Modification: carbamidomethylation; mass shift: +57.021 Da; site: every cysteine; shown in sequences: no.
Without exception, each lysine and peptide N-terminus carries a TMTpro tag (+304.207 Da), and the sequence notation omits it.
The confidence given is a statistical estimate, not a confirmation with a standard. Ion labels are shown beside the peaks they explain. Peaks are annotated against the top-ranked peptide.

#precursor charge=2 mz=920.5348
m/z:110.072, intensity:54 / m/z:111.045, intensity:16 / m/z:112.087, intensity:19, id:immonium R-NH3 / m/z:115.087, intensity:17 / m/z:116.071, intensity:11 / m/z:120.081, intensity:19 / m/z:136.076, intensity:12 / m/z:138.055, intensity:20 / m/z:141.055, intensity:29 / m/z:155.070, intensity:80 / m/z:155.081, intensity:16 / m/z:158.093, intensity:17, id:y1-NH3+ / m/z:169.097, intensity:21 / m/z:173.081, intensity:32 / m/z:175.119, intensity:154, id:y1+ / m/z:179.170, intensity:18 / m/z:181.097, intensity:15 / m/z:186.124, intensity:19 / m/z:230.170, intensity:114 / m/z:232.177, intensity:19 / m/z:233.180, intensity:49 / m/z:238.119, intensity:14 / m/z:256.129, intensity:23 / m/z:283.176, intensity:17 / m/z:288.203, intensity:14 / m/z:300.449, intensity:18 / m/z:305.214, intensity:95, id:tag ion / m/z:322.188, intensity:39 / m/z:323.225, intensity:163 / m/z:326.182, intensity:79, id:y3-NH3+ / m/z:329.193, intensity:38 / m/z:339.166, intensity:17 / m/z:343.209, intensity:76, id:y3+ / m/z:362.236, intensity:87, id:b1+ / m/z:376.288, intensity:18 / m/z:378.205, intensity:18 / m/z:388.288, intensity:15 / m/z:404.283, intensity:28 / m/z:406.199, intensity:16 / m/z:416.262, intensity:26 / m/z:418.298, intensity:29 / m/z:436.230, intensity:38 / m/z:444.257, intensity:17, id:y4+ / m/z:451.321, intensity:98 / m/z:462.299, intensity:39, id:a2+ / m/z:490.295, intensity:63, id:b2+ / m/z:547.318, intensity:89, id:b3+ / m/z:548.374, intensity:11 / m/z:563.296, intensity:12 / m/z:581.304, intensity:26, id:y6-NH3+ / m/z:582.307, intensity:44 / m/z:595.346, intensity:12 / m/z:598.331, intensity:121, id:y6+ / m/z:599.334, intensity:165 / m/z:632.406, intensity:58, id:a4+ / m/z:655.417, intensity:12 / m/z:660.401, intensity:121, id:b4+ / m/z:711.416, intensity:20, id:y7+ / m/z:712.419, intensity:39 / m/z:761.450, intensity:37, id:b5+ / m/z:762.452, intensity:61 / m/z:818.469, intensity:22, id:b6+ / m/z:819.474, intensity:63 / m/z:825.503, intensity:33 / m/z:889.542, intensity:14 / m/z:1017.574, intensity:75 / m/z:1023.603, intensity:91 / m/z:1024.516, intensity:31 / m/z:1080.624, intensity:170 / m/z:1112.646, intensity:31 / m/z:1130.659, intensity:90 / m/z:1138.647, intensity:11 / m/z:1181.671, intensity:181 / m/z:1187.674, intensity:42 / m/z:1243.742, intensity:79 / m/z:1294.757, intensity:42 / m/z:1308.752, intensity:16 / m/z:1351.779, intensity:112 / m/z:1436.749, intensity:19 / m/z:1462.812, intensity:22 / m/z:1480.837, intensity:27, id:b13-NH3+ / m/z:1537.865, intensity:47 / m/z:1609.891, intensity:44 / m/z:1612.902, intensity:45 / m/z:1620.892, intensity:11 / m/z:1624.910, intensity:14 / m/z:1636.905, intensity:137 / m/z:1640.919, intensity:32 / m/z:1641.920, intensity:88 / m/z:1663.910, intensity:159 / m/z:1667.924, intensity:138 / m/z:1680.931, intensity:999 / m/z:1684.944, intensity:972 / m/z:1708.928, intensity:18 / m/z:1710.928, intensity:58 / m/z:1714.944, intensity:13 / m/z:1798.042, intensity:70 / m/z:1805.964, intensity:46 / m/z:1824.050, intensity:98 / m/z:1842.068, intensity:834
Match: GQGLTGPTLLPGTPAR
Confidence in the match: 90%
PTMs: only the fixed ones | Elemental formula: C75[13C]7H139N21[15N]2O24 | Calculated monoisotopic mass: 1839.0539 Da | Mass error: +0.6 ppm | Backbone bonds with an ion: 11 of 15 | Protein: Peroxisomal bifunctional enzyme (EHHADH, Q08426) | Residues: 536-551 | Protein's organism: Homo sapiens

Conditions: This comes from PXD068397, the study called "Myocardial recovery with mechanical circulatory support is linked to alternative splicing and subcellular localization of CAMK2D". The sample material stems from Homo sapiens. Protein digestion was performed with trypsin. The instrument used was Q Exactive HF-X. Processing: isotope clusters collapsed and converted to charge 1; other peaks left as measured.